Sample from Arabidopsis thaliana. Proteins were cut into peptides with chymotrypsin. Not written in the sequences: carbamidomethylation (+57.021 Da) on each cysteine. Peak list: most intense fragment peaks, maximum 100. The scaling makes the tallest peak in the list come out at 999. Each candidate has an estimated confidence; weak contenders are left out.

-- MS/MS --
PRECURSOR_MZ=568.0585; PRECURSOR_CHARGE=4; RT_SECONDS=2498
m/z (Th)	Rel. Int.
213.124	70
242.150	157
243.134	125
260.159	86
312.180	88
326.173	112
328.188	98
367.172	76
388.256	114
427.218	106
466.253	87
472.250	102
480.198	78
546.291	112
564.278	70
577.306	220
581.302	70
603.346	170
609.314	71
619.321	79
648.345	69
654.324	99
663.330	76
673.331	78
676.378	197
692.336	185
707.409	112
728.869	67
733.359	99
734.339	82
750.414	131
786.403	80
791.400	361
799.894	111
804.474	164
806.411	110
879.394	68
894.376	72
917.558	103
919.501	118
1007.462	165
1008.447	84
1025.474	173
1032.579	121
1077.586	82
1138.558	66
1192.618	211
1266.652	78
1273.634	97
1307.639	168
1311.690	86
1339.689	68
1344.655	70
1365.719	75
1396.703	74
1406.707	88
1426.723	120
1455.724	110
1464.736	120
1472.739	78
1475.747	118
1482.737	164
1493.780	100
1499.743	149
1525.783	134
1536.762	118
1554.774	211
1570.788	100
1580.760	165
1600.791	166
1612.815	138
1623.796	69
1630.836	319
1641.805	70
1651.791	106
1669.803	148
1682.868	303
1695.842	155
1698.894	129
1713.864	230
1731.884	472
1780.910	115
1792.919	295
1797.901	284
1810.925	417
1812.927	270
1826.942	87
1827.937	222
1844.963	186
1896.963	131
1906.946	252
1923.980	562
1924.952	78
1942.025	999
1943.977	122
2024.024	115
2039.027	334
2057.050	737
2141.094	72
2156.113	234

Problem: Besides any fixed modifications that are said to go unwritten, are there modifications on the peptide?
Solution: No modification to report.

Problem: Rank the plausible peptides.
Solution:
- LVDPLTHQVKICDFGSAKQL | high

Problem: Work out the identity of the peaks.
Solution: 242.150 = y2-H2O, 243.134 = y2-NH3, 260.159 = y2, 326.173 = int DPL, 328.188 = b3, 367.172 = int THQ, 388.256 = y3, 427.218 = int DPLT, 577.306 = int PLTHQ, 603.346 = y6, 676.378 = int PLTHQV, 750.414 = y7, 1007.462 = y9-H2O, 1008.447 = y9-NH3, 1025.474 = y9, 1138.558 = y10, 1266.652 = y11, 1365.719 = y12, 1493.780 = y13, 1612.815 = y14-H2O, 1630.836 = y14, 1713.864 = y15-H2O, 1731.884 = y15, 1792.919 = b16-H2O, 1810.925 = b16, 1827.937 = y16-NH3, 1844.963 = y16, 1942.025 = y17, 2039.027 = y18-H2O, 2057.050 = y18, 2156.113 = y19

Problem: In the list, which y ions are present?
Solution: y2, y3, y6, y7, y9, y10, y11, y12, y13, y14, y15, y16, y17, y18 and y19.